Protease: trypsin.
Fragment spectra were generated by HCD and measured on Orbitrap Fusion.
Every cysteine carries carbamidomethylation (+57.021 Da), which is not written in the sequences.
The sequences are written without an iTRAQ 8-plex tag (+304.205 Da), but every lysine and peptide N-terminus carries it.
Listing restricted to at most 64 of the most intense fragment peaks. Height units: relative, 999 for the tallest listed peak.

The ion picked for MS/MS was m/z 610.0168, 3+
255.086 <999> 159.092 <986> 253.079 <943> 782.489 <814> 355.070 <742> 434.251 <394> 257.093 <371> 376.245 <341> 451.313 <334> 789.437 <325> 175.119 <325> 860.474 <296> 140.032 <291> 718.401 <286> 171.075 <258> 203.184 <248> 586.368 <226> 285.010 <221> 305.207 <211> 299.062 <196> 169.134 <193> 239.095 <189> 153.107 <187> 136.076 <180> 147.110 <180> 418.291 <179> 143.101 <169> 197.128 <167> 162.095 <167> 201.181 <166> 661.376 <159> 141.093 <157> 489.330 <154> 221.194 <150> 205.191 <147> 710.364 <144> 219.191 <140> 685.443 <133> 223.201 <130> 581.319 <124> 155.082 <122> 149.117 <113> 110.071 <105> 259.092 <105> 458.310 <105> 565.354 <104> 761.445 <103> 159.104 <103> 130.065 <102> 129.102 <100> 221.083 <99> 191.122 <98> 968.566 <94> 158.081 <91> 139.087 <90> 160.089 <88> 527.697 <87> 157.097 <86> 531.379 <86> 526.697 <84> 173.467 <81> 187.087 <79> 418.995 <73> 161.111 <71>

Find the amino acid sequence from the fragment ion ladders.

At charge 3+, a precursor m/z of 610.0168 gives a neutral mass of 1827.029 Da.

The y-ion series, read from the C-terminus, with a start of 19.018 (water plus a proton):
y1 175.119: +156.101 = R
y 458.310: +283.191 = a stretch that the mass alone does not identify
y 586.368: +128.058 = Q
y 685.443: +99.075 = V
y 782.489: +97.046 = P
y 968.566: +186.077 = W
Interval from the last y ion to the full peptide (MH+): 859.47 = a stretch that the mass alone does not identify

b ions, from the N-terminus, starting at a proton (1.007):
b1 376.245: +375.238 = A with the terminal +304.21
b2 489.330: +113.085 = L/I
b4 661.376: +172.046 = possibly D + G (order not shown)
b5 718.401: +57.025 = G
b6 789.437: +71.036 = A
b7 860.474: +71.037 = A

Reading, N- to C-terminus: AL[172.046]GAAWPVQ[283.191]R (unresolved stretches are given as masses). L stands for leucine or isoleucine, which have the same mass.

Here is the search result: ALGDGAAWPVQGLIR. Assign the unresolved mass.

Gap 172.046 -> GD (172.048)
Gap 283.191 -> GLI (283.190)
Peptide mass: 1827.031 Da (calculated).

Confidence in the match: 99%
Labelled peaks: {"159.09": "Imm-W", "175.12": "y(1)", "376.25": "b(1)", "458.31": "y(4)", "489.33": "b(2)", "586.37": "y(5)", "661.38": "b(4)", "685.44": "y(6)", "718.40": "b(5)", "761.45": "a(6)", "782.49": "y(7)", "789.44": "b(6)", "860.47": "b(7)", "968.57": "y(8)"}